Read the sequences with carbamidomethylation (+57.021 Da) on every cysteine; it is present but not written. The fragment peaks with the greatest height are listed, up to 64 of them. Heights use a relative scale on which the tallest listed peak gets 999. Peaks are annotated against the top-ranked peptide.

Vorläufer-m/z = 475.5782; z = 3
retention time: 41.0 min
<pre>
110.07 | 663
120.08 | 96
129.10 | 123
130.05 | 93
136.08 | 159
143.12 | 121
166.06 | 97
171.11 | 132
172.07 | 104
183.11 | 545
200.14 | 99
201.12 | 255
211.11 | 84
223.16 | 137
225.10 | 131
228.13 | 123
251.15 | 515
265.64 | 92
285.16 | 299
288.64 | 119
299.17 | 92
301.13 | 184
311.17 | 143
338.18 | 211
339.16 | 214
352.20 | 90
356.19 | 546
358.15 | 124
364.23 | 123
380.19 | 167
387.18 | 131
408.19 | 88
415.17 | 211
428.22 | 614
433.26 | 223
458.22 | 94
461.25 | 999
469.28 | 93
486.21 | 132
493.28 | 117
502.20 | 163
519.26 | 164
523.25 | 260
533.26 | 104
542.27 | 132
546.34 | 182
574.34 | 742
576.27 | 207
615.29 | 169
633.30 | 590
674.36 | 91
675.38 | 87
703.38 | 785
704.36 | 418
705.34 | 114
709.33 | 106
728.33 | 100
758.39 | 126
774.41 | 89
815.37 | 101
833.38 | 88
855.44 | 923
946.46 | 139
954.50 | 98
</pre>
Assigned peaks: 461.25 b4-H2O, 703.38 b6-H2O, 574.34 b5-H2O, 110.07 imm H, 633.30 y6, 356.19 y3, 251.15 IH internal, 201.12 a2, 338.18 y3-H2O, 415.17 GGYH internal, 576.27 y5, 301.13 YH internal, 615.29 y6-H2O, 380.19 HLE internal, 519.26 y4, 136.08 imm Y, 946.46 y9, 223.16 IH-CO internal, 542.27 y10²⁺, 225.10 HS internal, 358.15 GYH internal, 364.23 IHL internal, 288.64 y5²⁺, 493.28 IHLE internal, 533.26 y10-H2O²⁺, 815.37 y8-H2O, 774.41 b7-H2O, 833.38 y8, 408.19 y8-H2O²⁺, 211.11 b2-H2O
Best hit: EVIHLEAGGYHSL
Assignment confidence: 99%
PTMs: none
Monoisotopic mass: 1423.7096 Da
Mass error: +2.2 ppm
Bond coverage: 7 of 12
Source protein: Alsin (ALS2, Q96Q42)
Location: 560-572
Species: Homo sapiens
Order not shown by the fragments: E1-I3, E6-A7, H11-L13

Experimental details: The sample is from Homo sapiens. Dissociation method: HCD.